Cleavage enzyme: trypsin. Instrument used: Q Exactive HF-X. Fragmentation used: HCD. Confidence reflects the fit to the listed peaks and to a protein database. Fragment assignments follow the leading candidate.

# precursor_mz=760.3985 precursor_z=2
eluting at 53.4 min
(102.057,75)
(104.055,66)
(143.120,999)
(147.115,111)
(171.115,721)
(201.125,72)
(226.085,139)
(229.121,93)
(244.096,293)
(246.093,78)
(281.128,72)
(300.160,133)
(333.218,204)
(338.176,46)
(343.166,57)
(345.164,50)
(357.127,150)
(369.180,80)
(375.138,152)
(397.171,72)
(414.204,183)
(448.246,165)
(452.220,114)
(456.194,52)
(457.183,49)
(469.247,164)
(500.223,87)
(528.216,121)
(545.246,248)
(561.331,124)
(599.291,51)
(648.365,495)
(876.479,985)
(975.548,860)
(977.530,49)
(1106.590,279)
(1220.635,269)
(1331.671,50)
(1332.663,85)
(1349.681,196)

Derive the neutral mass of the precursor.
1518.782 Da = 2 × (m/z − 1.00728).

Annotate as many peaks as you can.
mz,ion
147.115,y1 +K
333.218,y3 +SV
448.246,y4 +D
561.331,y5 +L
648.365,y6 +S
876.479,y8 +DI
975.548,y9 +V
1106.590,y10 +M
1220.635,y11 +N
1349.681,y12 +E
171.115,b2 +AV
300.160,b3 +E
414.204,b4 +N
545.246,b5 +M
1331.671,y12-H2O
1332.663,y12-NH3
528.216,b5-NH3
143.120,a2
201.125,IS internal
226.085,EN-H2O internal
229.121,VE internal
244.096,EN internal
246.093,NM internal
343.166,VEN internal
345.164,NMV internal
357.127,ENM-H2O internal
375.138,ENM internal
102.057,immonium E
104.055,immonium M

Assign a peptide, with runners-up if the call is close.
{"AVENMVDISLDSVK": "secure"}